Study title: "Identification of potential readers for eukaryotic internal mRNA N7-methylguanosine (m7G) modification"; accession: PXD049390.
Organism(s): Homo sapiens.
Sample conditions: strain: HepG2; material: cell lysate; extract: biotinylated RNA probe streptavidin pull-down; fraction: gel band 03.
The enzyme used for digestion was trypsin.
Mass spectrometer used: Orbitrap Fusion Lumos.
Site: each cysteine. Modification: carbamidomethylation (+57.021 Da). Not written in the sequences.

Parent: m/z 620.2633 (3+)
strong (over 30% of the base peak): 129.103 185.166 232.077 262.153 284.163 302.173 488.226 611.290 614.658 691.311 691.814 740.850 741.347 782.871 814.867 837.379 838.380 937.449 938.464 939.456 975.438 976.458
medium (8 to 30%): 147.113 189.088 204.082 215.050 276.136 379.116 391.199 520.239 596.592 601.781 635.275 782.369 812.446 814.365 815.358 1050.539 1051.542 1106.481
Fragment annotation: 204.08 a2; 232.08 b2; 262.15 y2; 379.12 b3; 391.20 y3; 488.23 y8++; 520.24 y4; 596.59 y14+++; 635.28 y5; 691.31 y11++; 691.81 y11++ M+1; 740.85 y12++; 741.35 y12++ M+1; 782.37 y13-CH4SO++; 782.87 y13-CH4SO++ M+1; 814.37 y13++; 814.87 y13++ M+1; 975.44 y8; 1106.48 y9
Best candidate: ACM(+15.99)VFQMPDKDEESR - 99%
Theoretical neutral mass: 1857.7696 Da | Cleavages seen: 10 of 14 | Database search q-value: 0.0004 | Protein match: Antiviral innate immune response receptor RIG-I (RIGI, O95786) | Protein's organism: Homo sapiens